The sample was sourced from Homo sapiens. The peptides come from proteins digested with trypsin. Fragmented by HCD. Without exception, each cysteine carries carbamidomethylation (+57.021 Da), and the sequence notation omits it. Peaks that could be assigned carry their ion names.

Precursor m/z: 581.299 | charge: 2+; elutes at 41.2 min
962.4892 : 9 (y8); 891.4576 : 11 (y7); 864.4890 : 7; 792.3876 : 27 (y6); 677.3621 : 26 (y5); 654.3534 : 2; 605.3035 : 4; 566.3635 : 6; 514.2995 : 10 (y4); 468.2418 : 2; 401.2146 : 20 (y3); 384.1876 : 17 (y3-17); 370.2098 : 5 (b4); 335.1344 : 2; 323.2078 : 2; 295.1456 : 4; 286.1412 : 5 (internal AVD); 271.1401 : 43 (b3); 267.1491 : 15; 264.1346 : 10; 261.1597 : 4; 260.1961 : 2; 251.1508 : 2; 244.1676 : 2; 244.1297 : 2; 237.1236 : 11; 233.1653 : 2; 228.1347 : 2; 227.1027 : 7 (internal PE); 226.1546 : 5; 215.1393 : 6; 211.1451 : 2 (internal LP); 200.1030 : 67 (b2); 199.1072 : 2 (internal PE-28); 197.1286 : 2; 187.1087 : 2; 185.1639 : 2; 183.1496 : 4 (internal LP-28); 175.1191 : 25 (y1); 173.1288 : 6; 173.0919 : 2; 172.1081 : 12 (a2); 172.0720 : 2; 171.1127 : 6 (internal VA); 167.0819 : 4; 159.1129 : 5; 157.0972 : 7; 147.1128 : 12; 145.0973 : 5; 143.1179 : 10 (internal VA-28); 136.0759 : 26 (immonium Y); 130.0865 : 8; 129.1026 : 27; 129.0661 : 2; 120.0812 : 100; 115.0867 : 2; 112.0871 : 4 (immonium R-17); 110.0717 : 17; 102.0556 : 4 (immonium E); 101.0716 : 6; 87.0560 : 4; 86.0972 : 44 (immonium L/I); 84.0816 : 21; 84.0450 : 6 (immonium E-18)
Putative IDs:
1) [Carbamyl]-GVAVDYLPER [99%]
Modifications: carbamylation on the N-terminus
Formula: C51H80N14O17
Share of listed intensity explained: 55%
Cleavages seen: 7 of 9
Taxon: Homo sapiens
Measured neutral mass: 1160.583 Da